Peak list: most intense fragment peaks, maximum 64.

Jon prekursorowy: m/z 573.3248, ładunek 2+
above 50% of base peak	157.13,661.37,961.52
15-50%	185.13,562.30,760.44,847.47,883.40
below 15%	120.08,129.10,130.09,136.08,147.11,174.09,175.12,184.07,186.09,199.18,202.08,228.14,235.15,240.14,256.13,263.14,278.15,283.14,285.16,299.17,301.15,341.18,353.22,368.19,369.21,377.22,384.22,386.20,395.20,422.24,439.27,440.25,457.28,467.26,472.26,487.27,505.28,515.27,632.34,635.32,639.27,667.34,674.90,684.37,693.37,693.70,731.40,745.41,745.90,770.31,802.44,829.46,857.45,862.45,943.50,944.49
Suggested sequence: ALNSVVGQVMK, secure, 99%
Calculated mass: 1144.6274 Da | Precursor error: +6.6 ppm | Matched intensity: 75% | Bonds covered: 9 of 10 | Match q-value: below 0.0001 | Source protein: Aspartyl/glutamyl-tRNA(Asn/Gln) amidotransferase subunit B (gatB, P61350) | Measured neutral mass: 1144.635 Da | Order not fixed by the main ion series: A1-L2
Peak assignments: y6 661.37, a2 157.13, y9 961.52, y5 562.30, y8 847.47, b2 185.13, y7 760.44, int(VGQ) 285.16, b4-H2O 368.19, y1-H2O 129.10, b3 299.17, y9-NH3 944.49, y2 278.15, int(NS) 202.08, y1 147.11, int(LN) 228.14, int(NSV) 301.15, y3 377.22, int(NSV-H2O) 283.14, b4 386.20, b5-H2O 467.26, int(VVGQ) 384.22, y9-H2O 943.50, y9-H2O++ 472.26, y4 505.28, int(NS-H2O) 184.07, int(NS-CO) 174.09, y8-H2O 829.46, y1-NH3 130.09, int(GQ) 186.09, y4-H2O 487.27

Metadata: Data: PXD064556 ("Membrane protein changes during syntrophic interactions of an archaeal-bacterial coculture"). The study's record names Nitratidesulfovibrio vulgaris str. Hildenborough and Methanococcus maripaludis S2. Sample conditions: material: whole cells; medium: CCMA medium, anaerobic, 37 °C; time: stationary phase. Digestion protease: trypsin. MS2 spectra: HCD, acquired on Orbitrap Exploris 480.